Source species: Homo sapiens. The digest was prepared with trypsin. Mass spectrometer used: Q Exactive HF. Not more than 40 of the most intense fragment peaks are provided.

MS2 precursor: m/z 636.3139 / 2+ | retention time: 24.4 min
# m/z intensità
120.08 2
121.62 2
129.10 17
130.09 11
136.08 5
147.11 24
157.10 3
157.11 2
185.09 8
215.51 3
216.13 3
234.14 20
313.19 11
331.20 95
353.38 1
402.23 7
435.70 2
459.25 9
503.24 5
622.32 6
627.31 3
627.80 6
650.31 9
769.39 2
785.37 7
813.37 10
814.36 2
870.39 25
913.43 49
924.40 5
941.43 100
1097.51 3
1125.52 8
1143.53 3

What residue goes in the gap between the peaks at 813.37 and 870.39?
A gap of 57.02 fits glycine (G), residue mass 57.02.

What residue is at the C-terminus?
The residue is lysine (K).

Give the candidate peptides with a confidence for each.
RC[+57.0215]SVFYGAPSK (high)

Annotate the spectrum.
147.11	y1
234.14	y2
331.20	y3
402.23	y4
459.25	y5
622.32	y6
769.39	y7
503.24	b4
650.31	b5
813.37	b6
870.39	b7
435.70	b7^2
941.43	b8
1125.52	b10
129.10	y1-H2O
130.09	y1-NH3
216.13	y2-H2O
313.19	y3-H2O
1097.51	y10-H2O
924.40	b8-NH3
785.37	a6
913.43	a8
627.31	precursor-H2O^2
627.80	precursor-NH3^2
157.10	int PS-CO
185.09	int PS
120.08	Imm-F
136.08	Imm-Y

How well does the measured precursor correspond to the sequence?
Calculation gives m/z 636.3137, hence an error of +0.3 ppm.